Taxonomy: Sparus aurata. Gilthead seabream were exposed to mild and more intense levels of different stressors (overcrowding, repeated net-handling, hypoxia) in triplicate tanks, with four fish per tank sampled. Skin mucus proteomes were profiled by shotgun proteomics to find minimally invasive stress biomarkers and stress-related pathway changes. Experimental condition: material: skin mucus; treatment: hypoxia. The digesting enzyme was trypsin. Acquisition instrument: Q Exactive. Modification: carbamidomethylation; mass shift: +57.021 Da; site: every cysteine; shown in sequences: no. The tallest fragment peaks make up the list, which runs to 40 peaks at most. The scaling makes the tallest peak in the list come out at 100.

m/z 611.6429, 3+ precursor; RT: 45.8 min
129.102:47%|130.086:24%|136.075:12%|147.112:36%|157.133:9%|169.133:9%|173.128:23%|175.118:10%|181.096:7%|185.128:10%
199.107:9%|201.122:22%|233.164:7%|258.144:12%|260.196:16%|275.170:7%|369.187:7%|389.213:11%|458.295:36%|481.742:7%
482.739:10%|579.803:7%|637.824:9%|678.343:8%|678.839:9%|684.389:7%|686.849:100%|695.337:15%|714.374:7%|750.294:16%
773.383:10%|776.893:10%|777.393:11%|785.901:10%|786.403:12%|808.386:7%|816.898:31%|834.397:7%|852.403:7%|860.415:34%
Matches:
#1 ISSGVDEFRQPEVNQK (confidence 99%)
Precursor mass error: +0.2 ppm
Cleavages seen: 9 of 15
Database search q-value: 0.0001
Source protein: REST corepressor 1 (RCOR1, A0A671YHW7)
Protein's organism: Sparus aurata
Observed mass: 1831.907 Da
Order not fixed by the main ion series: G4-V5, E7-Q10, P11-V13
Peak labels:
129.102:47% "y1-H2O"|130.086:24% "y1-NH3"|136.075:12% "unknown"|147.112:36% "y1"|157.133:9% "unknown"|169.133:9% "unknown"|173.128:23% "a2"|175.118:10% "unknown"|181.096:7% "unknown"|185.128:10% "unknown"
199.107:9% "unknown"|201.122:22% "b2"|233.164:7% "unknown"|258.144:12% "y2-NH3"|260.196:16% "unknown"|275.170:7% "y2"|369.187:7% "unknown"|389.213:11% "y3"|458.295:36% "unknown"|481.742:7% "unknown"
482.739:10% "unknown"|579.803:7% "unknown"|637.824:9% "y10 2+"|678.343:8% "unknown"|678.839:9% "unknown"|684.389:7% "unknown"|686.849:100% "unknown"|695.337:15% "y11 2+"|714.374:7% "y6"|750.294:16% "unknown"
773.383:10% "y13 2+"|776.893:10% "unknown"|777.393:11% "unknown"|785.901:10% "unknown"|786.403:12% "unknown"|808.386:7% "y14-NH3 2+"|816.898:31% "y14 2+"|834.397:7% "unknown"|852.403:7% "unknown"|860.415:34% "y15 2+"